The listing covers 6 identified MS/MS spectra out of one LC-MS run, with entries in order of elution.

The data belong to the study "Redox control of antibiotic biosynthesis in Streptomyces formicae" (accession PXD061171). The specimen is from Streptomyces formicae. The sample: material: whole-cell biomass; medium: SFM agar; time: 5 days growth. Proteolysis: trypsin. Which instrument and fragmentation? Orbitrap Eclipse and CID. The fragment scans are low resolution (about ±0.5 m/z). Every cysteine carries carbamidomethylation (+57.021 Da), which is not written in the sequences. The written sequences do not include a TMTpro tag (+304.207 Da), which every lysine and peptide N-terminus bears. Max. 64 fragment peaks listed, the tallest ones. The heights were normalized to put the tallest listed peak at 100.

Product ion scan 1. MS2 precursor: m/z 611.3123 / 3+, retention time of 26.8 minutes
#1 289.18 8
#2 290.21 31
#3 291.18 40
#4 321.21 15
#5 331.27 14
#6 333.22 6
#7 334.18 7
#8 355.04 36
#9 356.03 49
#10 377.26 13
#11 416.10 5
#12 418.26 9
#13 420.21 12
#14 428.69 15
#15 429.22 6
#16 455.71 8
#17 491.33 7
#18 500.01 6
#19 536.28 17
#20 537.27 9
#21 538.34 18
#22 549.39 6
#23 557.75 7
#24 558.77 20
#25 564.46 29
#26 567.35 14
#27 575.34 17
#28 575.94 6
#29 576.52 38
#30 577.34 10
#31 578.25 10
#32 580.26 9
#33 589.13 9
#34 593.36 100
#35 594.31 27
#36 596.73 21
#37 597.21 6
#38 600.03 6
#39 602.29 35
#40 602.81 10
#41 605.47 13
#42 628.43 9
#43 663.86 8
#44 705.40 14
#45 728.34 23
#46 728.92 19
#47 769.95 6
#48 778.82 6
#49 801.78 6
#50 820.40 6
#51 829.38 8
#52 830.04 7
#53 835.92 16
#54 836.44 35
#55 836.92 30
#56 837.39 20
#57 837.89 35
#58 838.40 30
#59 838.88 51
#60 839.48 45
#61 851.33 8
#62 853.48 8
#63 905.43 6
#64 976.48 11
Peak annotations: b4-NH3 839.48, b4-H2O 838.40, b7++ 564.46, b10++ 728.34, b4++ 428.69, y6 705.40, parent-H2O+++ 605.47, y3 377.26, y9 976.48, b8++ 628.43, b2-H2O 580.26, b9++ 663.86, b12++ 829.38, y5++ 289.18, b11-H2O++ 769.95, y8 905.43, b6++ 500.01, b11++ 778.82
Match: HREEAAEQAETTR (0.99)

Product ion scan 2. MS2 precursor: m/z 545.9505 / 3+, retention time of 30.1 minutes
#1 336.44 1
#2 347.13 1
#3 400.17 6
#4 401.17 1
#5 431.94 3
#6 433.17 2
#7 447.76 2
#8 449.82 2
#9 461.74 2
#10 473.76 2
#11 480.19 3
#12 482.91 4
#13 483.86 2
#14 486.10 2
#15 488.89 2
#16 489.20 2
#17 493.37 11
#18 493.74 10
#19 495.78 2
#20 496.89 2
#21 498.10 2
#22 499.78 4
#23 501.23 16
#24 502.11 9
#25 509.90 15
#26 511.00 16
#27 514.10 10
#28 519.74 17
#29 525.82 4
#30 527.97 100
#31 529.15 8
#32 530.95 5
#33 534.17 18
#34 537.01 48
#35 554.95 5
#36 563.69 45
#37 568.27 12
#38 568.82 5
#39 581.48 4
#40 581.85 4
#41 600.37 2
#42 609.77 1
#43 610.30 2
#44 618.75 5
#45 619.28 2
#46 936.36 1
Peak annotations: y4 501.23, b9-H2O++ 509.90, b10++ 568.27, y3 400.17, b8++ 461.74, y5 600.37, y3 isotope 401.17
Match: AGGSGSNSNVTPQR (0.90)

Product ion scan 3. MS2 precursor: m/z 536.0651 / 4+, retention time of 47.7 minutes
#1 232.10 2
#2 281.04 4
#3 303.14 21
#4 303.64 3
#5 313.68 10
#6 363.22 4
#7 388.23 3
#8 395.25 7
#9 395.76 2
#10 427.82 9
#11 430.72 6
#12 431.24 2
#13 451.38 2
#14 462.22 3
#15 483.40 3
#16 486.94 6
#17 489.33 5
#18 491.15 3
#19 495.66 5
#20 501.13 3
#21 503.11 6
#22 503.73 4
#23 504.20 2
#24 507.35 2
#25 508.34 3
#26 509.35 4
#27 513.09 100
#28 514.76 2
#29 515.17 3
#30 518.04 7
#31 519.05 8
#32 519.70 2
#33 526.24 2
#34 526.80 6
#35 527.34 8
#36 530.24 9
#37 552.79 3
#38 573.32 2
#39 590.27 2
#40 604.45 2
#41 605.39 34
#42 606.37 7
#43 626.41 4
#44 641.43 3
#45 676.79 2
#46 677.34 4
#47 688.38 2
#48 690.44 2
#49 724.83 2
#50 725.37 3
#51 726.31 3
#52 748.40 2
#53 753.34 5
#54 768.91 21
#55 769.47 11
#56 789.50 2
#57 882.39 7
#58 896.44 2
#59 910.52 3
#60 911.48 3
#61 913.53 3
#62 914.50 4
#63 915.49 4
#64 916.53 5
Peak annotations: y3 605.39, b8++ 768.91, y3++ 303.14, y9+++ 527.34, y3 isotope 606.37, y2 508.34, y6++ 641.43, y1 451.38, b3 690.44, b4 789.50
Match: EQQVADEKPGK (0.99)

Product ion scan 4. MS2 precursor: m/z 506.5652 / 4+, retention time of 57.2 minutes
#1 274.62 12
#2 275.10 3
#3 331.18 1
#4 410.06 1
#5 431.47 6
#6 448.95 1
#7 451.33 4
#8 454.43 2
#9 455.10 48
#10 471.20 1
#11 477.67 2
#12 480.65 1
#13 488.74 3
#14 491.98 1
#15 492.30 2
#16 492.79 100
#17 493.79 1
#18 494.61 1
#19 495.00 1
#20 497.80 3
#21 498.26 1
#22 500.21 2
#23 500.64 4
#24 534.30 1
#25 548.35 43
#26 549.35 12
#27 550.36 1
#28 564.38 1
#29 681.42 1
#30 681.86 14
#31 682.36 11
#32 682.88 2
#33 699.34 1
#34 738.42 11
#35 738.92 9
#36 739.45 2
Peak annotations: y2 548.35, b8++ 681.86, y2++ 274.62, y2 isotope 549.35, b9++ 738.42, y1 451.33, b4++ 497.80
Match: AEGKPEAALPK (0.98)

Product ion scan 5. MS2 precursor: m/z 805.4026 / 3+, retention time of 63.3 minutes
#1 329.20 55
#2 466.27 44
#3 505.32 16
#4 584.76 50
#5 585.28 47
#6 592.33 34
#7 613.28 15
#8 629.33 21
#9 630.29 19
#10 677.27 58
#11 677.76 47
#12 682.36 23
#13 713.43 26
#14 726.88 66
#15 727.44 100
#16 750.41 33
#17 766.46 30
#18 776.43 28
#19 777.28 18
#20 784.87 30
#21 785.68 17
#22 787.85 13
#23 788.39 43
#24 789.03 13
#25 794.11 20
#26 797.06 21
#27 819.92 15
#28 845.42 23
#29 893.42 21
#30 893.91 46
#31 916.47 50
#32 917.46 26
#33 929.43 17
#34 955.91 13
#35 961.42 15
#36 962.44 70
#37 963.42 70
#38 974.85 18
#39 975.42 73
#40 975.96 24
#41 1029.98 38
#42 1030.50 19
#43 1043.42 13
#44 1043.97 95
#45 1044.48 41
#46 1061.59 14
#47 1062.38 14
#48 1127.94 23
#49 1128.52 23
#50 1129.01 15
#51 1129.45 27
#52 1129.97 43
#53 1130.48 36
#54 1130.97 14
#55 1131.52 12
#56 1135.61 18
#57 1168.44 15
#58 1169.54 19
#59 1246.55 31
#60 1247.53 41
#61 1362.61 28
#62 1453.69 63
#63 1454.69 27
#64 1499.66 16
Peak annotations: b15++ 1043.97, b14++ 975.42, y7 962.44, b11++ 726.88, b10++ 677.27, y3 329.20, b6 916.47, b8++ 584.76, b13++ 893.91, y4 466.27, b5 788.39, y8-NH3 1044.48, b3 592.33, y10 1246.55, y6 776.43, b6 isotope 917.46, y5 629.33, y6 isotope 777.28, b2 505.32, b9++ 613.28, b12++ 819.92, b8 1168.44, y8 1061.59, y16++ 955.91
Match: AESPVQHDGQVWFYHPGR (0.99)

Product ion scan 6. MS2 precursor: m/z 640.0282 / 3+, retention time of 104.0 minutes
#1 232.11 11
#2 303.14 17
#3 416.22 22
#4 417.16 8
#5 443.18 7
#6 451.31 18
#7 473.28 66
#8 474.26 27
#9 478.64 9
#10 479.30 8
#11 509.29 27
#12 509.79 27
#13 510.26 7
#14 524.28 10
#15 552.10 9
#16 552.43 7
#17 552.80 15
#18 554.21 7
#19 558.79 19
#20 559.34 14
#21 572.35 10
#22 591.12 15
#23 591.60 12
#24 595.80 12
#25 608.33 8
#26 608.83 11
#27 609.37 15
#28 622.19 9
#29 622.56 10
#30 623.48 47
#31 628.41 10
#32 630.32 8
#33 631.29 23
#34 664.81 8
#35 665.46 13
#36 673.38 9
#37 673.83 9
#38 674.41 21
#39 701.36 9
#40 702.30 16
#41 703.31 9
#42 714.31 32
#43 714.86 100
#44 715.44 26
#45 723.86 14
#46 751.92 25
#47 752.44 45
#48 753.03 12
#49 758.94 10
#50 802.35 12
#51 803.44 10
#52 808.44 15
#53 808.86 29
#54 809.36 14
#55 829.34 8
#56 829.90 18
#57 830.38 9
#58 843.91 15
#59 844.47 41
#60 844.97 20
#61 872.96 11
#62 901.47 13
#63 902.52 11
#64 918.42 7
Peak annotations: y5 473.28, b8++ 623.48, b13++ 844.47, b10-H2O++ 714.31, y5 isotope 474.26, b11++ 751.92, y4 416.22, b7++ 558.79, y9++ 451.31, y3 303.14, b12++ 808.44, y9 or b5-NH3 901.47, y8 802.35, y2 232.11, y6 572.35, y12++ 622.56, y7 673.38, b9++ 673.83, y4 isotope 417.16, b5 918.42, y6-H2O 554.21
Match: AWLDQVVETVGLAGR (0.90)